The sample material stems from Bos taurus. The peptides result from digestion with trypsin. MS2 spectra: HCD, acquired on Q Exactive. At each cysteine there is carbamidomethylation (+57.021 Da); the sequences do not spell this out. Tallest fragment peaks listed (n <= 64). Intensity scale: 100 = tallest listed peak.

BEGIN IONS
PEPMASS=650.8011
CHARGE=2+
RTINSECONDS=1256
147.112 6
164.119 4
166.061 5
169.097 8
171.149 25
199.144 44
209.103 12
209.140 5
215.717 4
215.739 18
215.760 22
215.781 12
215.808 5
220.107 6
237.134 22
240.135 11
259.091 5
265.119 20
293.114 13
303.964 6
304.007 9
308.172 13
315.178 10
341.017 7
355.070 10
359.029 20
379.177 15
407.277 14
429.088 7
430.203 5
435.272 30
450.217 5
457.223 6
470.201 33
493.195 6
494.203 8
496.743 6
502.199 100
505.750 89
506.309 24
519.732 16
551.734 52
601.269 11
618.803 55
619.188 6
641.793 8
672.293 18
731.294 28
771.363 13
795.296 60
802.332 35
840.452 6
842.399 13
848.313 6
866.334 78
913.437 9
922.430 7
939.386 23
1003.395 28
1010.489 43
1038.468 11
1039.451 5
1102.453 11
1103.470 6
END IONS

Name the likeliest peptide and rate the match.
1. VVVHAGEDDM[+15.9949]GR (0.99)

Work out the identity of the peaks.
y_3	379.177
y_4	494.203
y_7	795.296
y_8	866.334
y_9	1003.395
y_9++	502.199
y_10	1102.453
y_10++	551.734
y_11++	601.269
b_2	199.144
b_4	435.272
b_5	506.309
b_9	922.430
y_3-CH4SO	315.178
y_4-CH4SO	430.203
y_7-CH4SO	731.294
y_8-CH4SO	802.332
y_8-H2O	848.313
y_9-CH4SO++	470.201
y_9-H2O++	493.195
y_10-CH4SO	1038.468
y_10-CH4SO++	519.732
a_2	171.149
a_4	407.277
p-CH4SO++	618.803
p-H2O++	641.793
internal HA	209.103
internal VH-CO	209.140
internal VH	237.134
internal VHA	308.172